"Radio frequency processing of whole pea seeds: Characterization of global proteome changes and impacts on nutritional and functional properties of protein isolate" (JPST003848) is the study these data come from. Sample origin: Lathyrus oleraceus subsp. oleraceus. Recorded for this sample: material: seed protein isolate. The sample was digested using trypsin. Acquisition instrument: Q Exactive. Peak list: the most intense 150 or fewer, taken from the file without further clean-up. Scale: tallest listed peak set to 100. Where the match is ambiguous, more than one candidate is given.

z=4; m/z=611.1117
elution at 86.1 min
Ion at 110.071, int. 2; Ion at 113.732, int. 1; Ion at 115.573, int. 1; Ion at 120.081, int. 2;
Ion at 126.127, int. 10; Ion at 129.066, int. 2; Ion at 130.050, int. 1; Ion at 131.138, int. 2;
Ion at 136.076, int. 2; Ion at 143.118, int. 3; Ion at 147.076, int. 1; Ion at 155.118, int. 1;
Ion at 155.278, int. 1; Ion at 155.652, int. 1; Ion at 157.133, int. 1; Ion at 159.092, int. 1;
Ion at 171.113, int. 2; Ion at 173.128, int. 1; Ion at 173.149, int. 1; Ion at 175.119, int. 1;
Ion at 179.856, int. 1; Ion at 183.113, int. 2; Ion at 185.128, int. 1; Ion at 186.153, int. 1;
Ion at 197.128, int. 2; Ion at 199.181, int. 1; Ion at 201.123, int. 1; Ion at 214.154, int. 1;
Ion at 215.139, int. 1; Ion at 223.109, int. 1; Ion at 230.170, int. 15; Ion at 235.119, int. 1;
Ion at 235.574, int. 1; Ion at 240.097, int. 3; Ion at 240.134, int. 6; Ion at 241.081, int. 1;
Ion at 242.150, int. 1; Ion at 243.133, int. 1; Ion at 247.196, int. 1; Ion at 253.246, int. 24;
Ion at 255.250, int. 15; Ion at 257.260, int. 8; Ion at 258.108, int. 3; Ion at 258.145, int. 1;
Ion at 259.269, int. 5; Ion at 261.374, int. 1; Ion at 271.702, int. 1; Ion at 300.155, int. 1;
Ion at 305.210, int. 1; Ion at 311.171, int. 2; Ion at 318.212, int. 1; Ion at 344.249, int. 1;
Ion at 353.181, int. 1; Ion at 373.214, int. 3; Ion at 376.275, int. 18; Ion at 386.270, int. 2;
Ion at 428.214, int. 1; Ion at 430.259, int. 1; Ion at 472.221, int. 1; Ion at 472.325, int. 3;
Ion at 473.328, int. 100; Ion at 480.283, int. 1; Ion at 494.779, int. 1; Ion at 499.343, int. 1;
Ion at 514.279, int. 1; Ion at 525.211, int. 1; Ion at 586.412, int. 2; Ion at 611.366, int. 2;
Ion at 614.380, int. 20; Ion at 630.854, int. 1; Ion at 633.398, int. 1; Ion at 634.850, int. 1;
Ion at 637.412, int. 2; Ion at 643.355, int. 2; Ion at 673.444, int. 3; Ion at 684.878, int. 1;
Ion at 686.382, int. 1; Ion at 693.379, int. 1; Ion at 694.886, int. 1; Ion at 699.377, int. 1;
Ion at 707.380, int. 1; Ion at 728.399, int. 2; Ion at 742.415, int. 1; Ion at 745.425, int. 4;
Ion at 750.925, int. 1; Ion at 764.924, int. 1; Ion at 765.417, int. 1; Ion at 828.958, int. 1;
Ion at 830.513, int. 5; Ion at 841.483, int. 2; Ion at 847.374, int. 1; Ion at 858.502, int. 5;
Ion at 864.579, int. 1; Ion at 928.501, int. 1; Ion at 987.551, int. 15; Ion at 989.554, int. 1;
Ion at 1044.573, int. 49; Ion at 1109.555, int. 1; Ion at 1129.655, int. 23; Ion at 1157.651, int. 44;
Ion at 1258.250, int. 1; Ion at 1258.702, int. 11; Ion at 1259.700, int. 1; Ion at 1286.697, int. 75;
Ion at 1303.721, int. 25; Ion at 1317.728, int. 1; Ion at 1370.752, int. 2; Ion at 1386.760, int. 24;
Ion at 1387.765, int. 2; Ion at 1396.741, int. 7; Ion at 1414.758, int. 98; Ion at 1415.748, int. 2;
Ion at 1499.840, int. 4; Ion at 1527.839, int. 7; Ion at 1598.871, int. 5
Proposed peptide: [TMT6plex]-RIDMIEGLEQIAGLSIPK[TMT6plex], almost certain
Modified residues: a TMT 6/10/11-plex tag on the N-terminus and a TMT 6/10/11-plex tag on K18 | Calculated mass: 2440.4129 Da | Explained intensity: 81% | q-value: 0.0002 | Protein: Lysine--tRNA ligase (KIW84_014071, A0A9D5GYN3) | Location: 413-430 | Protein's organism: Pisum sativum
Marked peaks:
ion	m/z
y2	473.328
b10	1414.758
b9	1286.697
b7	1044.573
b8	1157.651
a10	1386.760
a8	1129.655
b3	614.380
y1	376.275
cleaved tag	230.170
b6	987.551
a9	1258.702
reporter ion	126.127
b11	1527.839
b10-H2O	1396.741
internal GLS-H2O	240.134
b12	1598.871
a5	830.513
b5	858.502
b4	745.425
a11	1499.840
internal EQ-H2O	240.097
internal EQ	258.108
internal GL-CO	143.118
b4++	373.214
y4	673.444
y3	586.412
internal AG	129.066
reporter ion	131.138
b4-NH3	728.399
internal LS-H2O	183.113
internal GL	171.113
b5-NH3	841.483
a10 13C	1387.765
b1	386.270
internal IA	185.128
internal LS-CO	173.128
internal GLS	258.145
internal IEG	300.155
internal QI	242.150
b15++	928.501
b9-H2O++	634.850
b7-NH3++	514.279
internal LS	201.123
internal QI-CO	214.154
internal IE	243.133
a9 13C	1259.700
internal GLEQ	428.214
internal IA-CO	157.133
internal IE-CO	215.139